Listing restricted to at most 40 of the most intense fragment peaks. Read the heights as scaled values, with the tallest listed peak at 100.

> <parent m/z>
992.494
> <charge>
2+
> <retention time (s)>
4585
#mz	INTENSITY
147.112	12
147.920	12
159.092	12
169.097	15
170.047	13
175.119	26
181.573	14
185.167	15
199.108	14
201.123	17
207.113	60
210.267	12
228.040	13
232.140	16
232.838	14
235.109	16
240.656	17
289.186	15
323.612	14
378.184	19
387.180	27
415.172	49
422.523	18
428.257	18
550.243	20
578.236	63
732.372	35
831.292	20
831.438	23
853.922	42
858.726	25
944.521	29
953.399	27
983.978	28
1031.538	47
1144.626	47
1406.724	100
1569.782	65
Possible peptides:
  GYGHYFDLSLVNSNLER (almost certain, 99%)
PTMs: none; Calculated mass: 1982.9486 Da; Bond coverage: 9 of 16; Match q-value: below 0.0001; Protein: MAGUK p55 subfamily member 2 (Mpp2, Q9WV34); Position in protein: 511-527; Neutral mass: 1982.973 Da
Peak assignments: 175.119 y_1 | 732.372 y_6 | 831.438 y_7 | 944.521 y_8 | 1031.538 y_9 | 1144.626 y_10 | 1406.724 y_12 | 1569.782 y_13 | 853.922 y_14^2 | 415.172 b_4 | 578.236 b_5 | 953.399 b_8 | 387.180 a_4 | 550.243 a_5 | 983.978 precursor-17^2 | 201.123 int(LS)

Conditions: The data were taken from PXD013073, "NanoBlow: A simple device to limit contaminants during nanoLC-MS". Sample from Mus musculus. Sample details: material: brain tryptic digest; dose: 100 ng peptide injected. Protease: trypsin. The instrument in this experiment was Q Exactive; ions were fragmented by HCD.